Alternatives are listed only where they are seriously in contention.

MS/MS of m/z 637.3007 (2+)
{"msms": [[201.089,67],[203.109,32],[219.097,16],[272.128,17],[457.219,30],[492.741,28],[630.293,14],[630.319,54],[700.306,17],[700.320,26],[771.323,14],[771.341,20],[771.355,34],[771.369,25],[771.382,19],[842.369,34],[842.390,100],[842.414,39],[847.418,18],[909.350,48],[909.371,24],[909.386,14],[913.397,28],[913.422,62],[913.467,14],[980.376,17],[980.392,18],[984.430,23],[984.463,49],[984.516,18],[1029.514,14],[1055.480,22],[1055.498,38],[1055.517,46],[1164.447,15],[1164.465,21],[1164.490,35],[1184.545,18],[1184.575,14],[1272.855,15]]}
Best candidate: KDEAAGGAAAAAAEA, 0.99
Formula: C51H84N16O22
Calculated mass: 1272.5946 Da
Precursor error: -6.1 ppm
Cleavages seen: 7 of 14
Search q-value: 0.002
From protein: Myristoylated alanine-rich C-kinase substrate (MARCKS, P29966)
Protein positions: 193-207
Measured neutral mass: 1272.587 Da
Peaks accounted for: 201.089 [y2-H2O] | 219.097 [y2] | 272.128 [y3-H2O] | 457.219 [b11++] | 492.741 [b12++] | 700.320 [b8] | 771.369 [b9] | 842.390 [b10] | 913.422 [b11] | 984.463 [b12] | 1055.517 [b13] | 1184.545 [b14]

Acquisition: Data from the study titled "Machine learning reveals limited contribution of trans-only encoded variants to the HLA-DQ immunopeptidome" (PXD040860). The sample analysed here came from Homo sapiens. The sample: run type: fraction series; strain: IHW09090; material: HLA-homozygous B lymphoblastoid cells; medium: RPMI with 15% fetal bovine serum and sodium pyruvate; extract: HLA-DQ-bound peptides (SPVL3 antibody affinity eluate); fraction: RP-HPLC fraction 15. Undigested sample; no protease applied. Spectra were acquired on TripleTOF 5600.